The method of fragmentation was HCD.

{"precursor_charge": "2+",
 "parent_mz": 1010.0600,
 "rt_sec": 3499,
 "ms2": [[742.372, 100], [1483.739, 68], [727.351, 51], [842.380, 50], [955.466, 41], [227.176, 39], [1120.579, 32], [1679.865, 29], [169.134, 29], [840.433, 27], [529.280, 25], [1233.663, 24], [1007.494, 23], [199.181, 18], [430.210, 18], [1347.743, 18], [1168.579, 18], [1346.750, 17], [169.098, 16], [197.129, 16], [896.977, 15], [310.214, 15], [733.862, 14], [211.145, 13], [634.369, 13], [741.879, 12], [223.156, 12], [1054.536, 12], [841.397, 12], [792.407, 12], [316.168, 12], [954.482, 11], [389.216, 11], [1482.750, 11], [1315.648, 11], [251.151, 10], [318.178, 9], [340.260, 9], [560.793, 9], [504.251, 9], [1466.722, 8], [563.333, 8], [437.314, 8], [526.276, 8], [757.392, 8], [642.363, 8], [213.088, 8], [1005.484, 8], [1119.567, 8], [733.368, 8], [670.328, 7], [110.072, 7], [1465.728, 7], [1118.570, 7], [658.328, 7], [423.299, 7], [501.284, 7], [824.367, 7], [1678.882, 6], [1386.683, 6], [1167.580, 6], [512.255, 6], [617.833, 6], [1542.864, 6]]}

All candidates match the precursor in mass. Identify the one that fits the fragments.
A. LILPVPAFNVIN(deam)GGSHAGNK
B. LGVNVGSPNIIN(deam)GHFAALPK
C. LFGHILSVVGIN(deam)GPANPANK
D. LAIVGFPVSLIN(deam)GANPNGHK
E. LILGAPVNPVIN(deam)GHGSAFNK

Answer: A, LILPVPAFNVIN(deam)GGSHAGNK. Matched b and y fragment ions: 20 for A, 0 for B, 1 for C, 0 for D and 5 for E.

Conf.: 99%
Ions assigned:
- 742.372: y15++
- 1483.739: y15
- 727.351: y8
- 842.380: y9
- 955.466: y10
- 227.176: b2
- 1679.865: y17
- 169.134: int(PV-CO)
- 840.433: y17++
- 529.280: int(PAFNV)
- 199.181: a2
- 430.210: int(PAFN)
- 1168.579: y12
- 169.098: int(PA)
- 197.129: int(PV)
- 896.977: y18++
- 310.214: int(LPV)
- 733.862: y15-NH3++
- 211.145: int(LP)
- 1054.536: y11
- 316.168: int(PAF)
- 389.216: y4
- 1315.648: y13
- 318.178: y3
- 340.260: b3
- 1466.722: y15-NH3
- 437.314: b4
- 526.276: y5
- 642.363: int(PAFNVI)
- 733.368: y15-H2O++
- 670.328: y7
- 110.072: Imm-H
- 1465.728: y15-H2O
- 658.328: y13++
- 423.299: int(ILPV)
- 824.367: y9-H2O
- 1386.683: y14